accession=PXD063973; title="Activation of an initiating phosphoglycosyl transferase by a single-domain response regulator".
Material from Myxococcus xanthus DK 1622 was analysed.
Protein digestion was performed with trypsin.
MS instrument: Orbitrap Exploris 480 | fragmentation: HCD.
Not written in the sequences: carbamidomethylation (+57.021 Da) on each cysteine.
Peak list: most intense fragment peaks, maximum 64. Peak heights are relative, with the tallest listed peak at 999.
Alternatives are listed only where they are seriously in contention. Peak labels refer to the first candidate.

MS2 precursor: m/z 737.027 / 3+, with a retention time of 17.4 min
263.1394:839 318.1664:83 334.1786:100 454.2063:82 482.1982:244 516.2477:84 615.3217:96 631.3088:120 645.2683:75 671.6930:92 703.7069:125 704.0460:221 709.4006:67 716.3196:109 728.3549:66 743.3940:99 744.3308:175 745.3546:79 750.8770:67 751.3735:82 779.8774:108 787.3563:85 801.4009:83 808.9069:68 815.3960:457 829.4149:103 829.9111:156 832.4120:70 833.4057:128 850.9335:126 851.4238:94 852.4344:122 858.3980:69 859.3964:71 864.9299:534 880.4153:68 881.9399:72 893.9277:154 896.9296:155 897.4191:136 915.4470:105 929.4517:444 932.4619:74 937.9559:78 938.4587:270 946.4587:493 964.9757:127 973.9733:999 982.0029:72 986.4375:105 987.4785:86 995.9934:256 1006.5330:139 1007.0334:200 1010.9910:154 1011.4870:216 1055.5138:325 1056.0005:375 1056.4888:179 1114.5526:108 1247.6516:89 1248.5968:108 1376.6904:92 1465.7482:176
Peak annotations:
ion	m/z
b2	263.1394
y3	318.1664
b3	334.1786
b10-H2O++	516.2477
b14-H2O++	728.3549
b7	744.3308
y8-H2O	815.3960
y8	833.4057
y16++	852.4344
b17++	881.9399
y18-H2O++	929.4517
b18-NH3++	937.9559
y18++	938.4587
b18++	946.4587
y19-H2O++	964.9757
y19++	973.9733
b19-NH3++	987.4785
b19++	995.9934
y20++	1055.5138
b12	1248.5968
b13	1376.6904
y14	1465.7482
Peptide call: VYAGDTHPHAAQKPAAFEVEA (0.99)
Modified residues: none
Elemental formula: C99H145N27O31
Share of listed intensity explained: 51%
Bonds covered: 10 of 20
Species: Myxococcus xanthus
Neutral mass: 2208.059 Da